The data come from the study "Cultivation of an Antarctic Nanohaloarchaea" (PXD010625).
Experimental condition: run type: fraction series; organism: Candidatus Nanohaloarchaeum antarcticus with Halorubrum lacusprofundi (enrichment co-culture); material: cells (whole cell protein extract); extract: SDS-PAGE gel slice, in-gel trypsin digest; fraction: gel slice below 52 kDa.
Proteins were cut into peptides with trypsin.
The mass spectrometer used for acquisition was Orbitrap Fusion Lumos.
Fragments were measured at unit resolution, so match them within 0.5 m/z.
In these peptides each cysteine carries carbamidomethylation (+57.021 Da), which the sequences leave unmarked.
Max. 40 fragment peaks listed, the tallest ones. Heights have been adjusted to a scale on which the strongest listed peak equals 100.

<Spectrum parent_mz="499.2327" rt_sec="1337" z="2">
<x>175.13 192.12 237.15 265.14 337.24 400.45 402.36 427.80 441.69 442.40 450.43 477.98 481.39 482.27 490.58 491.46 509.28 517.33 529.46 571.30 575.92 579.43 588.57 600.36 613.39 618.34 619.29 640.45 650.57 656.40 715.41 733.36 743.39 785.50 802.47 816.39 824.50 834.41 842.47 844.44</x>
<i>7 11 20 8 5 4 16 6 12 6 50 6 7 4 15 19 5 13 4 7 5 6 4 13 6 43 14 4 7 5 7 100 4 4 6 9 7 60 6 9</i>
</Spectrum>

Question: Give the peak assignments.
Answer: 175.13 y1 +R; 402.36 y3 +LN; 517.33 y4 +D; 618.34 y5 +T; 733.36 y6 +D; 834.41 y7 +T; 265.14 b2 +YT; 600.36 y5-H2O; 715.41 y6-H2O; 816.39 y7-H2O; 237.15 a2; 490.58 p-H2O^2+; 619.29 y5 iso1

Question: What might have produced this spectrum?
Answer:
- YTDTDLNR [0.99]

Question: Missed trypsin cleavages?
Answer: No missed cleavages.

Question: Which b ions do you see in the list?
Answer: b2.

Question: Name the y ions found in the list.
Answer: y1, y3, y4, y5, y6 and y7.